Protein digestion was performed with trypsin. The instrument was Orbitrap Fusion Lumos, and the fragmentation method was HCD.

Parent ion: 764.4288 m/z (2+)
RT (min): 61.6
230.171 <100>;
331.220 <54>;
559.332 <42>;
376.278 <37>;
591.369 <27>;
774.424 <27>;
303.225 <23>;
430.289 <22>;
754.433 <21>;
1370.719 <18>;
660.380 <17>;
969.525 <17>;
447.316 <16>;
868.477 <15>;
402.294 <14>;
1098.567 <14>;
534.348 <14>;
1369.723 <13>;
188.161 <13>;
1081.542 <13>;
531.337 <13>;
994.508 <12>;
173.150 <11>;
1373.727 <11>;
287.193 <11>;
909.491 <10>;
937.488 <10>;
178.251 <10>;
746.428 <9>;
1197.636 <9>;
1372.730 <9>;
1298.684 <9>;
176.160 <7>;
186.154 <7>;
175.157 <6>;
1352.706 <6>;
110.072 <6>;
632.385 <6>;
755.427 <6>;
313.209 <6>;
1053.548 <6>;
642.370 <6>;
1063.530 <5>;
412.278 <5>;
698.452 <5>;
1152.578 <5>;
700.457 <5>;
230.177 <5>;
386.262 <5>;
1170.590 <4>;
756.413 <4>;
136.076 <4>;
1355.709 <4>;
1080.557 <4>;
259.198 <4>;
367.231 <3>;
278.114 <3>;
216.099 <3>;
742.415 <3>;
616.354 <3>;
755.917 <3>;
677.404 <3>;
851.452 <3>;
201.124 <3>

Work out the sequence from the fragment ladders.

Precursor neutral mass is 1526.843 Da (m/z 764.4288, charge state 2+).

We read the y series from the C-terminus, starting from water plus a proton (19.018):
y1 376.278: +357.260 = K(+229.16)
y2 447.316: +71.038 = A
y3 534.348: +87.032 = S
y4 591.369: +57.021 = G
y5 754.433: +163.064 = Y
y6 868.477: +114.044 = N
y7 969.525: +101.048 = T
y8 1098.567: +129.042 = E
y9 1197.636: +99.069 = V
Difference between MH+ and the last y ion: 330.21 = T with the terminal +229.16

b series, read from the N-terminus, beginning at a proton (1.007):
b1 331.220: +330.213 = T with the terminal +229.16
b2 430.289: +99.069 = V
b3 559.332: +129.043 = E
b4 660.380: +101.048 = T
b5 774.424: +114.044 = N
b6 937.488: +163.064 = Y
b7 994.508: +57.020 = G
b8 1081.542: +87.034 = S
b9 1152.578: +71.036 = A
Difference between MH+ less water and the last b ion: 357.26 = K(+229.16)

It matches (tmt)-TVETNYGSAK(tmt), which is 1526.835 Da by calculation.

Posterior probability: 99%
Peak labels:
136.076 → immonium Y
216.099 → int(TN)
230.171 → whole tag
278.114 → int(NY)
303.225 → a1
331.220 → b1
376.278 → y1
402.294 → a2
412.278 → b2-H2O
430.289 → b2
447.316 → y2
531.337 → a3
534.348 → y3
559.332 → b3
591.369 → y4
632.385 → a4
642.370 → b4-H2O
660.380 → b4
746.428 → a5
754.433 → y5
755.427 → precursor-H2O^2+
755.917 → precursor-NH3^2+
756.413 → b5-H2O
774.424 → b5
851.452 → y6-NH3
868.477 → y6
909.491 → a6
937.488 → b6
969.525 → y7
994.508 → b7
1053.548 → a8
1063.530 → b8-H2O
1080.557 → y8-H2O
1081.542 → b8
1098.567 → y8
1152.578 → b9
1197.636 → y9